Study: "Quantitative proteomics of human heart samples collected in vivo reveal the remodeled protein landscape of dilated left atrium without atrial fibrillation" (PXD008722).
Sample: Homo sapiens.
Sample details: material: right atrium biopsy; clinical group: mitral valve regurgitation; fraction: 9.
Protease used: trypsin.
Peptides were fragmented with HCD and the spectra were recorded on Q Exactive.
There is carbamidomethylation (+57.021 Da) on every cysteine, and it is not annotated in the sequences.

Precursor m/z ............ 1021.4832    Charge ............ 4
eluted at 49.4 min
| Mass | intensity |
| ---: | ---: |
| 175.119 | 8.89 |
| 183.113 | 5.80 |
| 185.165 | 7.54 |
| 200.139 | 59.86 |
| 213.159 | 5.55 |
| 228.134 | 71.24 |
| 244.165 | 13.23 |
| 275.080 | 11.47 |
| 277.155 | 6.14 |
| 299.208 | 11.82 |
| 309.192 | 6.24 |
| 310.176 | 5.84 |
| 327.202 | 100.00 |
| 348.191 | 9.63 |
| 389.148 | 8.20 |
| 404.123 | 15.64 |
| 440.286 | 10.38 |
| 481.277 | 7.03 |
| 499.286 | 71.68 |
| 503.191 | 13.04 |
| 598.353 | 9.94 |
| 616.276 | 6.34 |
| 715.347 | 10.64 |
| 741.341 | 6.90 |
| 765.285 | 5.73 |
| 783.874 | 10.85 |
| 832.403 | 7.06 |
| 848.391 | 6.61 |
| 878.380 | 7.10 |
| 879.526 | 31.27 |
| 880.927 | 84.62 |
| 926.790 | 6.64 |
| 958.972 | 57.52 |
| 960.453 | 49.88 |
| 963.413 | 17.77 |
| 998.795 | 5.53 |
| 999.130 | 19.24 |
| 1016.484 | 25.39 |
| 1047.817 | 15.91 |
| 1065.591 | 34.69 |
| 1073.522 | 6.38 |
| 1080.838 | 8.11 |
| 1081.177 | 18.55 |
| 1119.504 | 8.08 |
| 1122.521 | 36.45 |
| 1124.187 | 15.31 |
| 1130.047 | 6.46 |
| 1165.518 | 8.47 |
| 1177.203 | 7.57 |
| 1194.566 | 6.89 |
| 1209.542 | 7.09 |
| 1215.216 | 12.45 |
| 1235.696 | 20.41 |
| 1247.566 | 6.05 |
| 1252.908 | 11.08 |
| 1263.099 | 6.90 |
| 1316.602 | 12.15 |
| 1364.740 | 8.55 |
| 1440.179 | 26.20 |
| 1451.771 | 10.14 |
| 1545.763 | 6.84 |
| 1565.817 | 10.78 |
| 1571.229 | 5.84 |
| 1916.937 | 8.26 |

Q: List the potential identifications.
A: {"NLVINCEVFDPQEHENIN[Deamidated]GVPPHLGHPFHWGGHER": "98%"}

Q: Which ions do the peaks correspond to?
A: 175.12 is y1; 185.17 is internal LV-CO; 200.14 is a2; 213.16 is internal LV; 228.13 is b2; 275.08 is internal NC; 299.21 is a3; 309.19 is b3-H2O; 310.18 is b3-NH3; 327.20 is b3; 389.15 is internal CEV; 404.12 is internal NCE; 440.29 is b4; 503.19 is internal NCEV; 715.35 is y12 2+; 741.34 is y6; 783.87 is y13 2+; 832.40 is y14 2+; 848.39 is b14 2+; 880.93 is y15 2+; 958.97 is y17 2+; 960.45 is y25 3+; 998.80 is y26 3+; 1016.48 is y18 2+; 1047.82 is y27 3+; 1080.84 is y28 3+; 1081.18 is y28 3+ iso1; 1122.52 is y9; 1130.05 is y20 2+; 1177.20 is y30 3+; 1194.57 is y21 2+; 1215.22 is y31 3+; 1252.91 is y32 3+; 1263.10 is y22 2+; 1316.60 is y11; 1440.18 is y25 2+; 1571.23 is y27 2+; 1916.94 is y17

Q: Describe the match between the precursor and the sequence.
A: The deviation from the calculated m/z of 1021.4830 is +0.2 ppm.

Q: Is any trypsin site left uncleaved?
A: No missed cleavages.

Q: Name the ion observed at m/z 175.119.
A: The peak at m/z 175.119 comes from y1, that is, the last residue (R), charge 1+.

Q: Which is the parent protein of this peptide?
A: Histidine-rich glycoprotein (HRG, P04196), residues 236 to 270.